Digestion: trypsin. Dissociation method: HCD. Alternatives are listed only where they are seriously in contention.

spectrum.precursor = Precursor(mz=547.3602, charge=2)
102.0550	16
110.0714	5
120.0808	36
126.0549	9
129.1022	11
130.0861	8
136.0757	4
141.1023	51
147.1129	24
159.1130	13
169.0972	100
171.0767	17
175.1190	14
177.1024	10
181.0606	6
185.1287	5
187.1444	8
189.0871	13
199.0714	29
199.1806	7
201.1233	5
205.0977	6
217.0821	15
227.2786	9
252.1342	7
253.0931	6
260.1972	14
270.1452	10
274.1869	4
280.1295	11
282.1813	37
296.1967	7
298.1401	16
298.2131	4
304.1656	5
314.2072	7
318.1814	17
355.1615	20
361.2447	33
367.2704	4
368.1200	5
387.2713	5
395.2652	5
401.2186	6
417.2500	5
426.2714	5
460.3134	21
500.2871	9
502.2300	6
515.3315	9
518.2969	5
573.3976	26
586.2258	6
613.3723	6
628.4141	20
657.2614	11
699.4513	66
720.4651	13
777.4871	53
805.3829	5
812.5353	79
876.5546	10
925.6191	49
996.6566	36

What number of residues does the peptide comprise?
Length: 10 residues.

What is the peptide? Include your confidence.
PAIIALQIVR (confidence 0.99)

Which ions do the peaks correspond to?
{"141.10": "a2", "169.10": "b2", "175.12": "y1", "185.13": "int AI", "274.19": "y2", "282.18": "b3", "298.21": "int AII", "367.27": "a4", "387.27": "y3", "395.27": "b4", "426.27": "int IALQ", "515.33": "y4", "628.41": "y5", "699.45": "y6", "812.54": "y7", "925.62": "y8", "996.66": "y9"}